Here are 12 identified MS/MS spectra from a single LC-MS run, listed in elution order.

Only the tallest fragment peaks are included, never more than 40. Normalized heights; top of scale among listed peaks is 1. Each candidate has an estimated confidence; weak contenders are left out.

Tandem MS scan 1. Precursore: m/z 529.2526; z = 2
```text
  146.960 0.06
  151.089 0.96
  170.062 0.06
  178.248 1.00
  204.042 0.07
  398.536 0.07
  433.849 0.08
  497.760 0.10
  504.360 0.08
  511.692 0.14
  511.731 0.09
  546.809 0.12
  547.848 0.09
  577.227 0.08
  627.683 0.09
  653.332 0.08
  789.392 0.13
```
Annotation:
- 653.332: y5
- 789.392: b7
Suggested sequence: SSVMDRLSY
Chance of being right: 90%
Cleavages seen: 2 of 8

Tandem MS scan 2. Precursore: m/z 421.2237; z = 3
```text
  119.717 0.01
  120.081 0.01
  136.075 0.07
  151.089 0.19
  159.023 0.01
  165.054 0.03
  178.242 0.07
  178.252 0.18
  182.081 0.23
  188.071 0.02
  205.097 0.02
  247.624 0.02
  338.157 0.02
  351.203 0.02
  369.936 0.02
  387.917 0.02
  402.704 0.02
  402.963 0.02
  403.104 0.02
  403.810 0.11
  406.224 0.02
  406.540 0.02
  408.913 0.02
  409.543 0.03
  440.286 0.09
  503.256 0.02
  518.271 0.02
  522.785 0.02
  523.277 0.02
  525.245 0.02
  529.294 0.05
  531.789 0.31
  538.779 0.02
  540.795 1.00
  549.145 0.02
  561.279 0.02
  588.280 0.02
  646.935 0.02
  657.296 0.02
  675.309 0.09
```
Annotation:
- 182.081: y1 +Y
- 588.280: y4 +RSY
- 675.309: y5 +S
- 338.157: y5++
- 440.286: b4
- 540.795: b9++
- 657.296: y5-H2O
- 531.789: b9-H2O++
- 120.081: F immonium
- 136.075: Y immonium
Suggested sequence: KTLPFSRSYY
Chance of being right: 90%
Cleavages seen: 4 of 9

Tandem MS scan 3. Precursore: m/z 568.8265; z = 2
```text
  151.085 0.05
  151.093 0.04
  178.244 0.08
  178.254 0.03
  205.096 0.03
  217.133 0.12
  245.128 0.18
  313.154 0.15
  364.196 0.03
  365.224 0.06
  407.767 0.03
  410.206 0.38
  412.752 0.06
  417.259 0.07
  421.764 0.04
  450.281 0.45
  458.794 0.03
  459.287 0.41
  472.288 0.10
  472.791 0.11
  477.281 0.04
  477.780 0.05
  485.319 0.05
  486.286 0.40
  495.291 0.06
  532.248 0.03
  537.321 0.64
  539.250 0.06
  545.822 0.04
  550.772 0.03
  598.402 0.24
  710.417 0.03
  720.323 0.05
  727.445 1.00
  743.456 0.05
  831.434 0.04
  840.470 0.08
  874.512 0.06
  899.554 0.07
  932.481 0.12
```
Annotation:
- 313.154: y2 +FF
- 410.206: y3 +P
- 539.250: y4 +E
- 485.319: b4
- 598.402: b5 +I
- 727.445: b6 +E
- 412.752: b7++ +P
- 486.286: b8++ +F
- 710.417: b6-NH3
- 477.281: b8-H2O++
- 217.133: int. PF-CO
- 245.128: int. PF
Suggested sequence: RSKLIEPFF
Chance of being right: 99%
Cleavages seen: 5 of 8

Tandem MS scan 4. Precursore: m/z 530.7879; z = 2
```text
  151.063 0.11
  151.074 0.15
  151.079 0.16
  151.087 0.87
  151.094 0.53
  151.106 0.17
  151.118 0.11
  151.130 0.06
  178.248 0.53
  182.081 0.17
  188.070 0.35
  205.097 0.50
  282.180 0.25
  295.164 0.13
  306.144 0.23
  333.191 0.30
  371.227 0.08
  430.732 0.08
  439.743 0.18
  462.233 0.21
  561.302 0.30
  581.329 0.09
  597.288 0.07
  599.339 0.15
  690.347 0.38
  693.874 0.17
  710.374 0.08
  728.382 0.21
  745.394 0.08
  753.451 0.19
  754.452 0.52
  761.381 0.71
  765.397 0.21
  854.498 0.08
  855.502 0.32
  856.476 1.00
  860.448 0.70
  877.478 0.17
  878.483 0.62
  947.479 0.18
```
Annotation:
- 205.097: y1 +W
- 333.191: y2 +K
- 462.233: y3 +E
- 561.302: y4 +V
- 690.347: y5 +E
- 761.381: y6 +A
- 860.448: y7 +V
- 430.732: y7++
- 947.479: y8 +S
- 371.227: b4
- 599.339: b6 +EV
- 728.382: b7 +E
- 856.476: b8 +K
- 282.180: b3-H2O
- 581.329: b6-H2O
- 710.374: b7-H2O
Suggested sequence: ISVAEVEKW
Chance of being right: 99%
Cleavages seen: 8 of 8

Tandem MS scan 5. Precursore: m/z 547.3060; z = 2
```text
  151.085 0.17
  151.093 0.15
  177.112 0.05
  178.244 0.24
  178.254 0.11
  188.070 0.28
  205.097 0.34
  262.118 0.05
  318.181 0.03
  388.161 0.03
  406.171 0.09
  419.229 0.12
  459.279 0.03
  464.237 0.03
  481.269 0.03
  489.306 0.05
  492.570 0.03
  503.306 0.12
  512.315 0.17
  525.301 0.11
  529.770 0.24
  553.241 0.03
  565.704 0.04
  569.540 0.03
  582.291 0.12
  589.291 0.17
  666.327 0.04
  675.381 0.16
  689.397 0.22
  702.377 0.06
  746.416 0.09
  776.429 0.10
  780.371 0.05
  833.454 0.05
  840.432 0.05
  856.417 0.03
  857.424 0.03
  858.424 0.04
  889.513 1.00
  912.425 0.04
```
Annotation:
- 205.097: y1 +W
- 318.181: y2 +L
- 419.229: y3 +T
- 582.291: y4 +Y
- 512.315: b5
- 675.381: b6 +Y
- 776.429: b7 +T
- 889.513: b8 +L
Suggested sequence: KAAQLYTLW
Chance of being right: 99%
Cleavages seen: 4 of 8

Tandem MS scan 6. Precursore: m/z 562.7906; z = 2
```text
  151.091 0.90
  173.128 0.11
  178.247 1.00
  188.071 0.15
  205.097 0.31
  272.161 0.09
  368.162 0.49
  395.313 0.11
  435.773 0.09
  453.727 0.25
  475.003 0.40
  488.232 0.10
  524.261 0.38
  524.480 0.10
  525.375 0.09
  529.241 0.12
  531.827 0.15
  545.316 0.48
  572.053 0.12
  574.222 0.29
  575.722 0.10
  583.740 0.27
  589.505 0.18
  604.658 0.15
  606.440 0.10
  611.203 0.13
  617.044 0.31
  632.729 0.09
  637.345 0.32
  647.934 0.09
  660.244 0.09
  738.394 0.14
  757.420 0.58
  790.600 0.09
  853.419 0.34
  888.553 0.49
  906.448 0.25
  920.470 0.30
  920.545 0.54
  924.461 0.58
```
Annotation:
- 205.097: y1 +W
- 368.162: y2 +Y
- 524.261: y3 +R
- 637.345: y4 +L
- 738.394: y5 +T
- 853.419: y6 +D
- 924.461: y7 +A
- 272.161: b3 +SLA
- 488.232: b5 +DT
- 757.420: b7 +LR
- 906.448: y7-H2O
- 453.727: y7-H2O++
- 173.128: a2
Suggested sequence: SLADTLRYW
Chance of being right: 99%
Cleavages seen: 7 of 8

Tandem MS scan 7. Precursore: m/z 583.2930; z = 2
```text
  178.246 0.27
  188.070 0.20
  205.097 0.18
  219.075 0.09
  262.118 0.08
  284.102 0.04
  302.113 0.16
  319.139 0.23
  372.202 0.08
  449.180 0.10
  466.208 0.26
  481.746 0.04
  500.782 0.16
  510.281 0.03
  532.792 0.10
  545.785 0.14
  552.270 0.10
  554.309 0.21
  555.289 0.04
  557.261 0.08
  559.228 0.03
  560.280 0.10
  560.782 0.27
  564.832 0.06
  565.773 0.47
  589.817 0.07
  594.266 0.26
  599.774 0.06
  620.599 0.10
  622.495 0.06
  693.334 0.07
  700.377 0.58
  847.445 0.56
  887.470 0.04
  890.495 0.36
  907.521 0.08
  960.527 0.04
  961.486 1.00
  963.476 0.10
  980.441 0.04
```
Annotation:
- 205.097: y1 +W
- 319.139: y2 +N
- 466.208: y3 +F
- 594.266: y4 +Q
- 693.334: y5 +V
- 372.202: b3 +KGW
- 700.377: b6 +TVQ
- 847.445: b7 +F
- 961.486: b8 +N
- 302.113: y2-NH3
- 449.180: y3-NH3
- 554.309: b5-H2O
- 555.289: b5-NH3
- 262.118: int. FN
Suggested sequence: KGWTVQFNW
Chance of being right: 99%
Cleavages seen: 6 of 8

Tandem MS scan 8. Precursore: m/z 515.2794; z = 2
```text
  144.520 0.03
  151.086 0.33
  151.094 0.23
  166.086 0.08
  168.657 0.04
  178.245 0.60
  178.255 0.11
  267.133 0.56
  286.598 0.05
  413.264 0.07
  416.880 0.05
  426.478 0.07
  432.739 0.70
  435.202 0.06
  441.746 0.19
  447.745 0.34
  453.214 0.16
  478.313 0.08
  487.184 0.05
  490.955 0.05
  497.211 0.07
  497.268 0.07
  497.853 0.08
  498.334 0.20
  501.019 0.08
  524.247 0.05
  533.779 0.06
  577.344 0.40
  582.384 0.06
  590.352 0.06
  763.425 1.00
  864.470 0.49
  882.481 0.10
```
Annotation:
- 166.086: y1 +F
- 267.133: y2 +T
- 453.214: y3 +W
- 524.247: y4 +A
- 577.344: b6
- 763.425: b7 +W
- 864.470: b8 +T
- 432.739: b8++
- 435.202: y3-H2O
Suggested sequence: HALALAWTF
Chance of being right: 99%
Cleavages seen: 4 of 8

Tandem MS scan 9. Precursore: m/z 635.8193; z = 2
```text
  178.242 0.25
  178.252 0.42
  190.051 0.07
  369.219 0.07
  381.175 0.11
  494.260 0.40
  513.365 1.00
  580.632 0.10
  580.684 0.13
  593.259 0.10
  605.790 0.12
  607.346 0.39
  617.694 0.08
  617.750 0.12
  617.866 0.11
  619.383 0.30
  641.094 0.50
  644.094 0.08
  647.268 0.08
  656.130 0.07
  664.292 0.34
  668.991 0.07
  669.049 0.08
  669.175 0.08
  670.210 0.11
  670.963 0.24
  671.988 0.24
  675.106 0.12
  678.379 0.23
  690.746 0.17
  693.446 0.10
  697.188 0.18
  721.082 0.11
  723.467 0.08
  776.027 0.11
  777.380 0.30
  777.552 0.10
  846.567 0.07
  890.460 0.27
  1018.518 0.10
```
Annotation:
- 381.175: y3 +QAY
- 494.260: y4 +L
- 607.346: y5 +L
- 678.379: y6 +A
- 593.259: b5
- 664.292: b6 +A
- 777.380: b7 +L
- 890.460: b8 +L
- 1018.518: b9 +Q
- 647.268: b6-NH3
Suggested sequence: NSDYLALLQAY
Chance of being right: 99%
Cleavages seen: 5 of 10

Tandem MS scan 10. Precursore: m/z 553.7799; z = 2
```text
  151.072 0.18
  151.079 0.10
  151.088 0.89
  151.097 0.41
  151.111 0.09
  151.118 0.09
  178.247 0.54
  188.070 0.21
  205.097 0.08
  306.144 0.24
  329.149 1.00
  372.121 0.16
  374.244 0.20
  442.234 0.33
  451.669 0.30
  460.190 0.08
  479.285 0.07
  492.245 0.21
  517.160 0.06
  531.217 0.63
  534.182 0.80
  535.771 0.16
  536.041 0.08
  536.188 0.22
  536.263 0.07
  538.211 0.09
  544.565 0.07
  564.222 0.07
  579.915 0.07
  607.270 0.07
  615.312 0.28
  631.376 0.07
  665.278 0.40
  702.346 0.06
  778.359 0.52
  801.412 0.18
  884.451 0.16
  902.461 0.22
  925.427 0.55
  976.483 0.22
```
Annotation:
- 205.097: y1 +W
- 306.144: y2 +T
- 492.245: y4 +SV
- 607.270: y5 +D
- 615.312: b5
- 702.346: b6 +S
- 801.412: b7 +V
- 902.461: b8 +T
- 884.451: b8-H2O
Suggested sequence: VTIWDSVTW
Chance of being right: 90%
Cleavages seen: 5 of 8
Probably mixed in: DSEGYLLFY [z=2] - y2 329.149, y3 442.234, b6 665.278, b7 778.359, b8 925.427

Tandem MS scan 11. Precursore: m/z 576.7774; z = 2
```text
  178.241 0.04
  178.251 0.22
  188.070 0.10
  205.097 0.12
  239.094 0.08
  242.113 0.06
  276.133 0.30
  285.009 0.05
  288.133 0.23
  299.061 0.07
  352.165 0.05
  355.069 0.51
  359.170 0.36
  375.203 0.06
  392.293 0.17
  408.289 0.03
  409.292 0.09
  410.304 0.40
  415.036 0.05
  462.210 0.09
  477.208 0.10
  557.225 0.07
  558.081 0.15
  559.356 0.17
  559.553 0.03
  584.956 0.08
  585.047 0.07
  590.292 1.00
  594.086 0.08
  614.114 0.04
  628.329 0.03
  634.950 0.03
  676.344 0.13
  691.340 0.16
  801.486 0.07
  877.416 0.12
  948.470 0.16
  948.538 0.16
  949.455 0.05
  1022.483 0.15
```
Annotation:
- 205.097: y1 +W
- 276.133: y2 +A
- 462.210: y3 +W
- 676.344: y5 +IT
- 477.208: b4
- 590.292: b5 +I
- 691.340: b6 +T
- 877.416: b7 +W
- 359.170: int. TWA
- 375.203: int. NFI
Suggested sequence: SQNFITWAW
Chance of being right: 99%
Cleavages seen: 5 of 8

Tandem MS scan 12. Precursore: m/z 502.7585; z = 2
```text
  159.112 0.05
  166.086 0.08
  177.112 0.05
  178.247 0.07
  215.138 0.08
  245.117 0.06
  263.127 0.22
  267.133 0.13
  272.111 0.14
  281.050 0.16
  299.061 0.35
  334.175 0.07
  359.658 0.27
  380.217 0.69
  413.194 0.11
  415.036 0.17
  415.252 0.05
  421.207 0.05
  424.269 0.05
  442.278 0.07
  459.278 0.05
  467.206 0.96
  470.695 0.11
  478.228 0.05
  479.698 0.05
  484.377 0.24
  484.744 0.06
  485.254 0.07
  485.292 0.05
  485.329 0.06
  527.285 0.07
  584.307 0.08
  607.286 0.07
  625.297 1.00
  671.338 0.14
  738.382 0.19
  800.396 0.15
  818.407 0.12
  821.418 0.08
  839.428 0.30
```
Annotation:
- 166.086: y1 +F
- 267.133: y2 +T
- 380.217: y3 +L
- 527.285: y4 +F
- 584.307: y5 +G
- 671.338: y6 +S
- 818.407: y7 +F
- 334.175: b3 +SVF
- 421.207: b4 +S
- 478.228: b5 +G
- 625.297: b6 +F
- 738.382: b7 +L
- 839.428: b8 +T
- 800.396: y7-H2O
- 607.286: b6-H2O
- 821.418: b8-H2O
- 159.112: a2
- 215.138: int. LT
Suggested sequence: SVFSGFLTF
Chance of being right: 99%
Cleavages seen: 7 of 8

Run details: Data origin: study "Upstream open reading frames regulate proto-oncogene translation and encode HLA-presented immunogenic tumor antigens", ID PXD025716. This one is from Homo sapiens. HLA class I immunoaffinity purification with pan-HLA antibody W6/32 from CD34-enriched progenitor cells; peptides separated on 25 cm PepMap nano-LC column, 90 min gradient, Orbitrap Fusion Lumos, data-dependent top-speed CID, m/z 400–650. Sample details: material: CD34-enriched hematopoietic progenitor cells from mobilized blood; clinical group: benign (no hematological malignancy); extract: HLA class I peptides (W6/32 immunoaffinity); method: nano-LC-MS/MS, Orbitrap Fusion Lumos, CID, positive. No protease was used to prepare these peptides. Tandem mass spectra were obtained by CID.